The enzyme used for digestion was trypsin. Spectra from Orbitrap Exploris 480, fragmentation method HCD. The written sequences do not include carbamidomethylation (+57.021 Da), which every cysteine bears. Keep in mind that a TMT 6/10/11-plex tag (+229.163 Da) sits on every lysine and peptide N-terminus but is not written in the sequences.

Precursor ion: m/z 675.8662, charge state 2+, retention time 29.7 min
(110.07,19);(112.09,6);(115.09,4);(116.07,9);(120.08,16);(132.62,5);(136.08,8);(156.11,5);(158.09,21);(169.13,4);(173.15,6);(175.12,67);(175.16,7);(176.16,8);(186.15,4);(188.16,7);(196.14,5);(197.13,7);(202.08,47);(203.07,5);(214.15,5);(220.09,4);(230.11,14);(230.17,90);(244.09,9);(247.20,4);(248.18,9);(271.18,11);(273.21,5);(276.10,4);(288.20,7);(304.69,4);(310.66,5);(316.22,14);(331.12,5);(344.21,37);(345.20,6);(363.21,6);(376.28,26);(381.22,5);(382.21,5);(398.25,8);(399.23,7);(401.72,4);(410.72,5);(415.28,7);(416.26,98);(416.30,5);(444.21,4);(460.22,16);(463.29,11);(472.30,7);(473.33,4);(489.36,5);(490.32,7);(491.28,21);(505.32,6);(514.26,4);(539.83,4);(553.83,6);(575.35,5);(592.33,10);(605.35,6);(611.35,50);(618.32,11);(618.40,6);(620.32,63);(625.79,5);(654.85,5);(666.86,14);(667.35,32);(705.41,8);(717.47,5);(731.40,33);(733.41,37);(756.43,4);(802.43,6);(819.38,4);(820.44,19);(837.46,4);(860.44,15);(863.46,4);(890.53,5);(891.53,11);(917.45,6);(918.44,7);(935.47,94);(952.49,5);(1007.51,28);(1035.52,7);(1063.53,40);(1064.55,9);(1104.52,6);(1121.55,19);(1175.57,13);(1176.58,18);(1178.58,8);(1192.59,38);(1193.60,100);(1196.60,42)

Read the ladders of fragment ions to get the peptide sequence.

With m/z 675.8662 and charge 2+, the precursor has a neutral mass of 1349.718 Da.

The y series is read from the C-terminus and starts from water plus a proton (19.018):
y1 175.12: +156.10 = R
y2 288.20: +113.08 = L/I
y3 416.26: +128.06 = Q
y5 618.32: +202.06 = possibly A + M, or D + S (order not shown)
y6 731.40: +113.08 = L/I
y7 860.44: +129.04 = E
y8 1007.51: +147.07 = F
Mass difference, last y ion to MH+: 343.22 = N with the terminal +229.16

b series (read from the N-terminus; start 1.007, a proton):
b1 344.21: +343.20 = N with the terminal +229.16
b2 491.28: +147.07 = F
b3 620.32: +129.04 = E
b4 733.41: +113.09 = L/I
b5 820.44: +87.03 = S
b6 935.47: +115.03 = D
b7 1063.53: +128.06 = Q
MH+ less water exceeds the last b ion by 269.18, corresponding to possibly L/I + R (order not shown)

Peptide matched to the spectrum: NFELSDQIR, computed mass 1349.714 Da. Telling L from I takes more than these masses.

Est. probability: 0.99
Explained peaks: {"175.12": "y1+", "288.20": "y2+", "416.26": "y3+", "618.32": "y5+", "731.40": "y6+", "860.44": "y7+", "1007.51": "y8+", "344.21": "b1+", "491.28": "b2+", "620.32": "b3+", "733.41": "b4+", "820.44": "b5+", "935.47": "b6+", "1063.53": "b7+", "158.09": "y1-NH3+", "271.18": "y2-NH3+", "398.25": "y3-H2O+", "399.23": "y3-NH3+", "514.26": "y4-NH3+", "802.43": "b5-H2O+", "917.45": "b6-H2O+", "918.44": "b6-NH3+", "316.22": "a1+", "463.29": "a2+", "592.33": "a3+", "705.41": "a4+", "1035.52": "a7+", "666.86": "precursor-H2O++", "667.35": "precursor-NH3++", "203.07": "int. SD", "244.09": "int. DQ", "331.12": "int. SDQ", "444.21": "int. LSDQ", "112.09": "imm. R-NH3", "120.08": "imm. F", "230.17": "intact tag"}